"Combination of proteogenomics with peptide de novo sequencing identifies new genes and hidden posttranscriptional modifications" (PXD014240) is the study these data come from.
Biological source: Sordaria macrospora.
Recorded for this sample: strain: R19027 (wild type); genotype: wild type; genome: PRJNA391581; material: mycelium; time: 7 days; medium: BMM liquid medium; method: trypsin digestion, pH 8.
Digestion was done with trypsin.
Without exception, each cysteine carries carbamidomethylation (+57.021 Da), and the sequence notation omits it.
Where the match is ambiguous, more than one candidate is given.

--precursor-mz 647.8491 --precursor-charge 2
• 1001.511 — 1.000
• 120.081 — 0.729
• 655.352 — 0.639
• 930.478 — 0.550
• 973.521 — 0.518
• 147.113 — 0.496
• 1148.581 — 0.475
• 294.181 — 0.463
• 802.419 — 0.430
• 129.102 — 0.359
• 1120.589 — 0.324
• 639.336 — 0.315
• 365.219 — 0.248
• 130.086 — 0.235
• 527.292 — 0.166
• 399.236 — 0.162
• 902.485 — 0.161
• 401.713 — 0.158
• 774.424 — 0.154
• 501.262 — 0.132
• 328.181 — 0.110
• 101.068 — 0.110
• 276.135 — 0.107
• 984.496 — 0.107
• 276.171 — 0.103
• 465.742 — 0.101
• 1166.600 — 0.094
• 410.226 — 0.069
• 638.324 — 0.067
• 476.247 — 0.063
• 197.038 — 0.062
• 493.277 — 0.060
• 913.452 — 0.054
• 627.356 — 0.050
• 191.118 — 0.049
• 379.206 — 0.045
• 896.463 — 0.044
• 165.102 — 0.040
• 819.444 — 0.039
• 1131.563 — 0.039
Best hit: RIEQQFQAFK - 99%
PTMs: none
Calculated mass: 1293.6830 Da
Matched intensity: 94%
Bond coverage: 7 of 9
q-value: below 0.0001
Residues the ladder does not order: R1-E3
Peak assignments: [(147.113, "y1"), (294.181, "y2"), (365.219, "y3"), (493.277, "y4"), (896.463, "y7"), (399.236, "b3"), (527.292, "b4"), (655.352, "b5"), (328.181, "b5^2"), (802.419, "b6"), (401.713, "b6^2"), (930.478, "b7"), (465.742, "b7^2"), (1001.511, "b8"), (501.262, "b8^2"), (1148.581, "b9"), (129.102, "y1-18"), (130.086, "y1-17"), (276.171, "y2-18"), (476.247, "y4-17"), (1120.589, "y9-18"), (638.324, "b5-17"), (913.452, "b7-17"), (984.496, "b8-17"), (1131.563, "b9-17"), (627.356, "a5"), (774.424, "a6"), (902.485, "a7"), (973.521, "a8"), (639.336, "parent-17^2"), (276.135, "int QF"), (120.081, "F immonium")]